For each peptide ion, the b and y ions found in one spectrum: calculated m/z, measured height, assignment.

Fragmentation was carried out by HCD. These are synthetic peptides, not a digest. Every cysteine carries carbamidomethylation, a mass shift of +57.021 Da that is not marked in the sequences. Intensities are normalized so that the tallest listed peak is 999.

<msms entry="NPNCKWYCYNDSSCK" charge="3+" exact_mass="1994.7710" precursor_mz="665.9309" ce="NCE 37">
<mass>147.113 212.103 307.143 394.175 481.208 482.211 596.234 710.277 800.351 873.341 892.845 1033.371 1196.435 1382.514</mass>
<rel>441 420 857 540 999 251 889 985 56 859 54 604 337 83</rel>
<ion>"y1" "b2" "y2" "y3" "y4" "b7²⁺" "y5" "y6" "b6" "y7" "y13²⁺" "y8" "y9" "y10"</ion>
</msms>

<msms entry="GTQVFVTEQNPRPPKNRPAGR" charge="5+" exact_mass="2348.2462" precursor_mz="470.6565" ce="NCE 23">
<mass>159.076 287.135 386.203 415.914 448.265 453.929 496.615 533.272 539.629 573.312 606.334 632.340 655.357</mass>
<rel>56 60 73 98 9 84 244 99 251 999 255 21 119</rel>
<ion>"b2" "b3" "b4" "y11³⁺" "y8²⁺" "y12³⁺" "y13³⁺" "b5" "y14³⁺" "y15³⁺" "y16³⁺" "b6" "y17³⁺"</ion>
</msms>

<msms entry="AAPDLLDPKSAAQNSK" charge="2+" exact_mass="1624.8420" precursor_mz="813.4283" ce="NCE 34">
<mass>143.081 147.113 234.145 240.134 348.188 355.161 417.227 465.754 468.245 476.246 547.283 581.329 618.321 636.351 693.865 696.356 705.353 742.391 777.910 833.448 930.500 1045.527 1158.611 1271.695 1278.669 1386.722</mass>
<rel>35 114 105 54 84 77 24 115 78 44 106 31 86 61 41 32 203 316 34 41 999 203 84 29 23 30</rel>
<ion>"b2" "y1" "y2" "b3" "y3" "b4" "y8²⁺" "y9²⁺" "b5" "y4" "y5" "b6" "y6" "y12²⁺" "y13²⁺" "b7" "y7" "y14²⁺" "y15²⁺" "y8" "y9" "y10" "y11" "y12" "b13" "y13"</ion>
</msms>

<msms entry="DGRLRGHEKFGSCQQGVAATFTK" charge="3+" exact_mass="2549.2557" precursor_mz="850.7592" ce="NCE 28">
<mass>147.113 248.160 328.185 395.229 396.715 461.236 496.277 525.284 567.314 598.818 794.441 814.889 815.406 878.918 907.429 948.457 956.963 992.482 1028.000 1078.524 1152.059 1202.582</mass>
<rel>697 999 71 445 123 355 358 172 244 112 160 158 199 226 262 98 445 325 615 557 703 305</rel>
<ion>"y1" "y2" "b6²⁺" "y3" "b7²⁺" "b8²⁺" "y4" "b9²⁺" "y5" "b10²⁺" "y8" "b14²⁺" "y15²⁺" "b15²⁺" "b16²⁺" "y17²⁺" "b17²⁺" "b18²⁺" "b19²⁺" "b20²⁺" "b21²⁺" "b22²⁺"</ion>
</msms>

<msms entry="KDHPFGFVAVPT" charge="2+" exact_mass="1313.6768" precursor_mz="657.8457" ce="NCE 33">
<mass>120.066 217.118 244.129 316.187 341.669 381.188 387.224 415.203 464.737 478.241 500.256 536.285 549.790 598.317 625.309 682.331 829.399 837.451 928.468 999.505 1098.573</mass>
<rel>8 999 8 22 1 30 1 18 42 5 73 5 16 3 7 5 20 2 23 86 140</rel>
<ion>"y1" "y2" "b2" "y3" "b6²⁺" "b3" "y4" "b7²⁺" "b8²⁺" "b4" "b9²⁺" "y10²⁺" "b10²⁺" "b11²⁺" "b5" "b6" "b7" "y8" "b8" "b9" "b10"</ion>
</msms>

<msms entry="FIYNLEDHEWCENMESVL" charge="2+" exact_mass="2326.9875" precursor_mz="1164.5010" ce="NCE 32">
<mass>132.102 231.170 261.160 318.202 424.223 538.266 581.264 651.350 674.304 754.319 780.393 818.840 875.862 895.420 941.382 1032.479 1161.521 1347.600 1507.631 1636.674 1750.717 1881.757</mass>
<rel>55 263 999 53 201 254 30 223 57 190 60 225 455 128 409 347 830 887 354 308 351 90</rel>
<ion>"y1" "y2" "b2" "y3" "b3" "b4" "b9²⁺" "b5" "b10²⁺" "b11²⁺" "b6" "b12²⁺" "b13²⁺" "b7" "b14²⁺" "b8" "b9" "b10" "b11" "b12" "b13" "b14"</ion>
</msms>

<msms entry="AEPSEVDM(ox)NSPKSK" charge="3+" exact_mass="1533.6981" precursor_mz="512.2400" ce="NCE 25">
<mass>147.113 201.087 234.145 404.205 459.293 461.719 511.253 546.325 575.774 619.290 667.816 807.403 922.430 1021.498 1150.541 1237.573</mass>
<rel>3 205 11 10 21 10 21 8 26 61 999 12 9 8 2 2</rel>
<ion>"y1" "b2" "y2" "y7²⁺" "y4" "y8²⁺" "y9²⁺" "y5" "y10²⁺" "y11²⁺" "y12²⁺" "y7" "y8" "y9" "y10" "y11"</ion>
</msms>

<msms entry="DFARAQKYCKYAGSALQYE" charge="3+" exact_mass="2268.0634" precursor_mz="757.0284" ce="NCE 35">
<mass>148.060 263.103 311.124 334.140 439.182 490.241 490.751 552.266 561.278 565.280 570.766 634.814 689.337 716.346 751.864 780.375 817.432 823.891 859.409 915.951 979.981 980.495 1140.526 1268.620</mass>
<rel>620 107 999 46 44 122 42 11 106 12 29 112 269 85 140 85 179 139 469 267 147 301 28 50</rel>
<ion>"y1" "b2" "y2" "b3" "y3" "b4" "b8²⁺" "y4" "b5" "y10²⁺" "b9²⁺" "b10²⁺" "b6" "b11²⁺" "b12²⁺" "b13²⁺" "b7" "b14²⁺" "b15²⁺" "b16²⁺" "b17²⁺" "b8" "b9" "b10"</ion>
</msms>

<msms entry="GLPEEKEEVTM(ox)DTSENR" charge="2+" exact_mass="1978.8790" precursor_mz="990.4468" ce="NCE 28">
<mass>289.162 505.237 606.284 721.311 727.825 783.388 792.346 868.346 905.394 912.431 969.394 1011.499 1068.463 1197.505 1326.548</mass>
<rel>38 30 94 27 49 115 87 34 999 87 131 31 84 109 45</rel>
<ion>"y2" "y4" "y5" "y6" "y12²⁺" "b7" "y13²⁺" "y7" "y15²⁺" "b8" "y8" "b9" "y9" "y10" "y11"</ion>
</msms>

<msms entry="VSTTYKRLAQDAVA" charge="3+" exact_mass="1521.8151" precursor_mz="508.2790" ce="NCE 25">
<mass>187.108 189.123 288.155 389.203 422.238 510.795 552.266 632.338 667.857 668.865 680.361 712.381 717.391 836.462 949.547 1020.584 1334.706</mass>
<rel>57 130 7 12 36 4 10 250 999 199 7 33 418 5 4 8 6</rel>
<ion>"b2" "y2" "b3" "b4" "y8²⁺" "b9²⁺" "b5" "b11²⁺" "b12²⁺" "y12²⁺" "b6" "y13²⁺" "b13²⁺" "b7" "b8" "b9" "b12"</ion>
</msms>

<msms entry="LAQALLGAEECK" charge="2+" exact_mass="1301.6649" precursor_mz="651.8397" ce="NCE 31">
<mass>147.113 185.128 307.143 313.187 384.224 436.186 497.308 559.779 565.229 610.392 636.266 693.287 806.371 919.455 990.492 1118.551 1189.588</mass>
<rel>202 184 268 445 303 135 134 24 121 26 179 999 723 403 450 76 46</rel>
<ion>"y1" "b2" "y2" "b3" "b4" "y3" "b5" "y10²⁺" "y4" "b6" "y5" "y6" "y7" "y8" "y9" "y10" "y11"</ion>
</msms>

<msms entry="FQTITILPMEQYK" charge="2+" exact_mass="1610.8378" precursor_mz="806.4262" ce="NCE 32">
<mass>147.113 276.134 310.176 377.182 398.189 438.235 490.266 567.277 591.314 698.318 704.398 795.371 908.455 1021.539 1122.586 1235.670 1336.718</mass>
<rel>28 503 39 224 7 74 24 97 23 33 10 999 393 148 376 129 200</rel>
<ion>"y1" "b2" "y2" "b3" "y6²⁺" "y3" "b4" "y4" "b5" "y5" "b6" "y6" "y7" "y8" "y9" "y10" "y11"</ion>
</msms>